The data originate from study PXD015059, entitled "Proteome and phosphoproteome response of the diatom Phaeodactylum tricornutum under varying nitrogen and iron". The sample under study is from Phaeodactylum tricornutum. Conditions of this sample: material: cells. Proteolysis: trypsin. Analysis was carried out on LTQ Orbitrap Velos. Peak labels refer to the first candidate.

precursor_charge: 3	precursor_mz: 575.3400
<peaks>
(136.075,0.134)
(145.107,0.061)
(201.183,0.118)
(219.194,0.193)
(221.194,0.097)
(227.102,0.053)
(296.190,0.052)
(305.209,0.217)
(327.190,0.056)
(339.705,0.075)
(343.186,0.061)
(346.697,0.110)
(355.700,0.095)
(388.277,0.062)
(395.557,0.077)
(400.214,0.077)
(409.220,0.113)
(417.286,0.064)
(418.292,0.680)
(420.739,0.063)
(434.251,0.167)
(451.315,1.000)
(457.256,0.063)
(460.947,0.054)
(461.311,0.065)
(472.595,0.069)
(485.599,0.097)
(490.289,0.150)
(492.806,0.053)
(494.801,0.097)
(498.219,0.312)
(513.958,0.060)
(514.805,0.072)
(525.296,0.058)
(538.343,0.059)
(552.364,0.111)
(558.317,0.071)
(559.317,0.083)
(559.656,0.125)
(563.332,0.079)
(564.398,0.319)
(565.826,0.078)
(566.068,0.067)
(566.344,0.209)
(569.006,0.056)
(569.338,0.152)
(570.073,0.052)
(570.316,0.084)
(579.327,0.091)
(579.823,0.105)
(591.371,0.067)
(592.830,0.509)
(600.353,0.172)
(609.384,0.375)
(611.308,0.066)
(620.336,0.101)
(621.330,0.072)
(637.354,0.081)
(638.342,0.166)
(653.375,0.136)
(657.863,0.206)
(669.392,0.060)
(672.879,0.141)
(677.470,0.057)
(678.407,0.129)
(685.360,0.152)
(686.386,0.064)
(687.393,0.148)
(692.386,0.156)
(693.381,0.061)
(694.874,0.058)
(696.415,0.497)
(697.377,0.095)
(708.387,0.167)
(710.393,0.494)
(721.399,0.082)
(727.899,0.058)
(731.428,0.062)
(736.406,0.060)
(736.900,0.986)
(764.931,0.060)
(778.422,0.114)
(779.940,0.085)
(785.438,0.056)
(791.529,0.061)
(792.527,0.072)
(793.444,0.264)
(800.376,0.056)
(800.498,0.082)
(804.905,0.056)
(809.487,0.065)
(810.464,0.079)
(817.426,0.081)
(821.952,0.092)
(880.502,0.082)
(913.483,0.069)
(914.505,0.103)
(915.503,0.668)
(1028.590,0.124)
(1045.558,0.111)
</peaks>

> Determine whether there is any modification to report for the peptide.
Yes, the peptide bears an iTRAQ 8-plex tag on the N-terminus, deamidation on N4 and an iTRAQ 8-plex tag on K11.

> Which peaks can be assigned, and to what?
  451.315 y1+
  552.364 y2+
  609.384 y3+
  696.415 y4+
  418.292 b1+
  687.393 b4+
  915.503 b6+
  1028.590 b7+
  591.371 y3-H2O+
  296.190 y3-H2O++
  678.407 y4-H2O+
  339.705 y4-H2O++
  569.338 precursor-H2O+++
  498.219 PGN(deam)ID internal
  305.209 whole tag

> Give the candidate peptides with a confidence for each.
(itraq8)-LPGN(deam)IDLSGTK(itraq8), probability 95%

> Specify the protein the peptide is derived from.
Uncharacterized protein (PTTT1_LOCUS19954, A0A8J9SUV6), residues 90 to 100.

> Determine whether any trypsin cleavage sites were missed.
Zero.

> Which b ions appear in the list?
b1, b4, b6 and b7.

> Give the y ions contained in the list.
y1, y2, y3 and y4.